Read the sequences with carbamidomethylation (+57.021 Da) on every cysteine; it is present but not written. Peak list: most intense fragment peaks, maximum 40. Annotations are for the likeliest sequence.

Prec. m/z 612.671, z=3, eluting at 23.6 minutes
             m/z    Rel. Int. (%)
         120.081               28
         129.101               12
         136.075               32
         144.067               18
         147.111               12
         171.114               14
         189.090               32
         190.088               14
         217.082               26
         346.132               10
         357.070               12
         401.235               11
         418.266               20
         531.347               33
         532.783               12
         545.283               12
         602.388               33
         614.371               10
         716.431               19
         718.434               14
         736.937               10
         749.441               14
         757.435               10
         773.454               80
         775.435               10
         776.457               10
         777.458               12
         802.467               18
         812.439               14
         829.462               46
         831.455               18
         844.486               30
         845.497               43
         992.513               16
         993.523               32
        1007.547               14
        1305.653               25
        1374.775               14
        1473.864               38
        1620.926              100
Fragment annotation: 120.081 is immonium F, 129.101 is y1-H2O+, 136.075 is immonium Y, 147.111 is y1+, 189.090 is a2+, 217.082 is b2+, 401.235 is y4-NH3+, 418.266 is y4+, 531.347 is y5+, 602.388 is y6+, 716.431 is y7+, 736.937 is y14++, 773.454 is y8+, 812.439 is b7-NH3+, 829.462 is b7+, 844.486 is y9+, 992.513 is b8+, 1007.547 is y10+, 1305.653 is b12+
Peptide call: DTFVRPIYAGNALATVK
ID confidence: 0.99
Lower-ranked matches: -
Modifications: none | Theoretical neutral mass: 1834.9941 Da | Explained intensity: 53% | Bond coverage: 10 of 16 | Measured neutral mass: 1834.991 Da

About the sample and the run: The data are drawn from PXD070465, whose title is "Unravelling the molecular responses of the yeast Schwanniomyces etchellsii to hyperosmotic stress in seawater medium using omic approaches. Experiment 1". Schwanniomyces etchellsii was grown in freshwater-based (YPD) or seawater-based (SW-YPD) medium and sampled at different growth stages. Proteomes were compared to find molecular features behind its halotolerance. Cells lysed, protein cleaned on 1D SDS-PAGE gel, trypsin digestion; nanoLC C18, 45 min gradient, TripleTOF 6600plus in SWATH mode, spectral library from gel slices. Experimental condition: organism: Schwanniomyces etchellsii; strain: CECT 11406; material: yeast cells. Enzyme used for proteolysis: trypsin. For these measurements the instrument was TripleTOF 6600+.